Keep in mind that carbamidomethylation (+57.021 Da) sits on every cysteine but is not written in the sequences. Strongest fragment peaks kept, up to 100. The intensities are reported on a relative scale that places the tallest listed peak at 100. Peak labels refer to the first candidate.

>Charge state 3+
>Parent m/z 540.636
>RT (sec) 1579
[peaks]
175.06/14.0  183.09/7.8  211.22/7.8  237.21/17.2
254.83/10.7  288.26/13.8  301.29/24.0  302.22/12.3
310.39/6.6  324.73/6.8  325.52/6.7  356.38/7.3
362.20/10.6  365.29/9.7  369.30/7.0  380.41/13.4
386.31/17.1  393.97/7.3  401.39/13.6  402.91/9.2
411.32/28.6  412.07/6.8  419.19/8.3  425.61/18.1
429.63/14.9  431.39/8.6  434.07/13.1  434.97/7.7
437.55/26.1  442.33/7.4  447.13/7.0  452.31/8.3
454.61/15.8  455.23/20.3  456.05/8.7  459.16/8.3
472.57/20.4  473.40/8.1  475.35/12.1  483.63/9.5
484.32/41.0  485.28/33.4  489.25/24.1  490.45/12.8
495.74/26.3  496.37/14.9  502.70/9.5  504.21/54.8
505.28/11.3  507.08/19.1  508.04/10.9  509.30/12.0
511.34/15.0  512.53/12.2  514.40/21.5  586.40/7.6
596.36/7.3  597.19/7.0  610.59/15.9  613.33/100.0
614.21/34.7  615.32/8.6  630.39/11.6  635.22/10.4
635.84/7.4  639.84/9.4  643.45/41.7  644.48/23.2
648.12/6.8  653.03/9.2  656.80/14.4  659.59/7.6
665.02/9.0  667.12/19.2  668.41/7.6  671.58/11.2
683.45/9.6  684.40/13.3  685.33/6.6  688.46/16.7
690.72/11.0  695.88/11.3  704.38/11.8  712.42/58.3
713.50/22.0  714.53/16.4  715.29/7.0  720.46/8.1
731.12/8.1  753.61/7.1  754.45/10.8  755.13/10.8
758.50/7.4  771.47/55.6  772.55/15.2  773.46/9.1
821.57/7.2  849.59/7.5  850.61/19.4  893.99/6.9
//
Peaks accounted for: 175.06 -> y1 +R | 288.26 -> y2 +L | 401.39 -> y3 +I | 643.45 -> y5 +NQ | 771.47 -> y6 +Q | 386.31 -> y6++ | 504.21 -> y8++ +VH | 704.38 -> y11++ +RDE | 369.30 -> b3 +VIR | 484.32 -> b4 +D | 613.33 -> b5 +E | 712.42 -> b6 +V | 849.59 -> b7 +H | 489.25 -> b8++ +Q | 610.59 -> b10++ +NQ | 667.12 -> b11++ +I | 511.34 -> y4-H2O | 596.36 -> b5-NH3 | 614.21 -> b5 isotope | 644.48 -> y5 isotope | 713.50 -> b6 isotope | 772.55 -> y6 isotope
Call: VIRDEVHQNQILR
Assignment confidence: firm
Other possibilities: n/a
Formula: C69H118N24O21
Bonds covered: 10 of 12
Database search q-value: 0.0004
Precursor neutral mass: 1618.886 Da

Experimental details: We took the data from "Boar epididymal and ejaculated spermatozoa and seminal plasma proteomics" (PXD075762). The sample originates from Sus scrofa domesticus. The sample: strain: Pietrain; material: epididymal spermatozoa; health: mature fertile; fraction: gel band 16; extract: SDS extraction, SDS-PAGE in-gel tryptic digest. enzyme=trypsin. The peptide ions were fragmented by CID; the mass spectrometer was LTQ Orbitrap Velos. The fragment scans are low resolution (about ±0.5 m/z).